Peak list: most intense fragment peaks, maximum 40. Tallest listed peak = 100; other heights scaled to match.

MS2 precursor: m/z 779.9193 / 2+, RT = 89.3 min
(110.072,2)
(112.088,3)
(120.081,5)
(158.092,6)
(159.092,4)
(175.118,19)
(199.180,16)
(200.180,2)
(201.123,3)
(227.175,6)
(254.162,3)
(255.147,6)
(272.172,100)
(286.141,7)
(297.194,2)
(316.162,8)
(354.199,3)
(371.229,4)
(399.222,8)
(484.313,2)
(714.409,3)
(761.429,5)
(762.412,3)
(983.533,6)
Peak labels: 175.12 [y1 +R]; 272.17 [y2 +P]; 714.41 [y6]; 227.18 [b2 +LL]; 399.22 [b4 +GD]; 158.09 [y1-17]; 254.16 [y2-18]; 255.15 [y2-17]; 983.53 [y8-64]; 199.18 [a2]; 371.23 [a4]; 286.14 [int(LGD)]; 112.09 [imm R-17]; 159.09 [imm W]
Sequence: LLGDIWM[Oxidation]TIIDPR
ID confidence: 90%
Next best: none
Elemental formula: C71H115N17O20S | Matched intensity: 85% | Backbone bonds with an ion: 5 of 12 | Protein match: Oligopeptide transport system permease protein AmiC (amiC, P0A4M7) | Position in protein: 477-489 | Organism: Streptococcus pneumoniae | Neutral mass: 1557.824 Da

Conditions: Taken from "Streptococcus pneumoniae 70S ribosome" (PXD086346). organism=Streptococcus pneumoniae TIGR4. Purified 70S ribosomes were lysed in LDS buffer with nuclease. 20 µg of protein was run partway into a 10% Bis-Tris gel and Coomassie stained. Each lane was cut into three slices and digested with trypsin. LC-MS/MS on a Q Exactive HF. Conditions of this sample: strain: TIGR4; material: purified 70S ribosome; genotype: wild type; extract: in-gel trypsin digest, three gel slices. The proteins were cleaved with trypsin. Tandem mass spectra were obtained on Q Exactive HF.